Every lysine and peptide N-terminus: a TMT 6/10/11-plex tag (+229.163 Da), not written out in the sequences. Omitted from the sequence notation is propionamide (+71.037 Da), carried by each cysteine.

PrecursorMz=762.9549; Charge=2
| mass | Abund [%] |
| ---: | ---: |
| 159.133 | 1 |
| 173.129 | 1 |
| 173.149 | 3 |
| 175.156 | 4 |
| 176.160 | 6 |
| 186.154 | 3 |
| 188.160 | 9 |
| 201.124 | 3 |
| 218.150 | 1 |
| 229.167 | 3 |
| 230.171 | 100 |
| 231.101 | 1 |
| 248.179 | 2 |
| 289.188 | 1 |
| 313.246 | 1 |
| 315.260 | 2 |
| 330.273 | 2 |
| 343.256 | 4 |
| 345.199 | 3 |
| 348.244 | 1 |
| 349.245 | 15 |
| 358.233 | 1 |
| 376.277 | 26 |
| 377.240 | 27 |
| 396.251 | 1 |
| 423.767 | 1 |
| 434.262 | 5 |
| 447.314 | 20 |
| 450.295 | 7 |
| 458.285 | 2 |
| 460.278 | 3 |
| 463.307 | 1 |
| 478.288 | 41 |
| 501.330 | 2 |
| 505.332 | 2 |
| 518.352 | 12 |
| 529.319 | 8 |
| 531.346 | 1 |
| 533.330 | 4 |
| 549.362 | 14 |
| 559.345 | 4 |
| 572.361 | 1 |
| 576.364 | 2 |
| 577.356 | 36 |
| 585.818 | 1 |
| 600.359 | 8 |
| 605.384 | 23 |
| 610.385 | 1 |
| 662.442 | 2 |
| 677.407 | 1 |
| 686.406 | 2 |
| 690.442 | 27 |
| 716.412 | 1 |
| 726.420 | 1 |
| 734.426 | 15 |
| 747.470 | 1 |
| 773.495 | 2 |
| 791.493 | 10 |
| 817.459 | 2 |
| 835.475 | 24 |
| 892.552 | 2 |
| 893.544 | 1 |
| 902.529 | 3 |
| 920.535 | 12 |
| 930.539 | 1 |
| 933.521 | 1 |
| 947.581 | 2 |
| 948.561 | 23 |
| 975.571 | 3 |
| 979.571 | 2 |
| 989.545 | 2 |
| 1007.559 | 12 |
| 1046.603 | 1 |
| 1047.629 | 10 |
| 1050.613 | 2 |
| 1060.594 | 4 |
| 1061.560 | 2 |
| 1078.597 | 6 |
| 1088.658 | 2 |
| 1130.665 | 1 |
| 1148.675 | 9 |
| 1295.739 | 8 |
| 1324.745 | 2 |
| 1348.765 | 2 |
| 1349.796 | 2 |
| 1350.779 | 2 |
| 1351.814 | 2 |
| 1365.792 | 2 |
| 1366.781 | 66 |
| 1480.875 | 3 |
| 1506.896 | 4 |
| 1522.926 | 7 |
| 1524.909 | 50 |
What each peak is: 230.171 (tag ion) | 1524.909 (precursor) | 478.288 (b2) | 577.356 (b3) | 377.240 (b1) | 690.442 (b4) | 376.277 (y1) | 835.475 (y6) | 948.561 (y7) | 605.384 (y4) | 447.314 (y2) | 349.245 (a1) | 734.426 (y5) | 549.362 (a3) | 518.352 (y3) | 1007.559 (b7) | 920.535 (b6) | 1047.629 (y8) | 791.493 (b5) | 1148.675 (y9) | 450.295 (a2) | 1078.597 (b8) | 1060.594 (b8-H2O) | 559.345 (b3-H2O) | 902.529 (b6-H2O) | 460.278 (b2-H2O) | 201.124 (int. TV) | 662.442 (a4) | 989.545 (b7-H2O) | 1050.613 (a8) | 817.459 (y6-H2O) | 501.330 (y3-NH3) | 979.571 (a7) | 716.412 (y5-H2O) | 173.129 (int. TV-CO) | 1130.665 (y9-H2O) | 231.101 (int. TE)
Proposed sequence: FTVLTESAAK
Conf.: 0.99
Modifications: only the fixed ones
Formula: C64[13C]8H119N13[15N]2O20
Monoisotopic mass: 1523.8965 Da
Mass error: -0.8 ppm
Intensity explained: 72%
Cleavages seen: 9 of 9
Protein: Neurofilament light polypeptide (Nefl, P08551)
Organism: Mus musculus
Measured neutral mass: 1523.895 Da
Residues whose order the peaks leave open: none

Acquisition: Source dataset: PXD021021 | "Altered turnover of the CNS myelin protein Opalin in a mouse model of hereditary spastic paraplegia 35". Species of origin: Mus musculus. Experimental condition: material: brain myelin; mixed conditions: wild type and FA2H knockout at 6, 13 and 17 months. Enzyme used for proteolysis: trypsin. MS/MS acquired on LTQ Orbitrap Velos. Note that fragments of known charge are reported as if singly charged.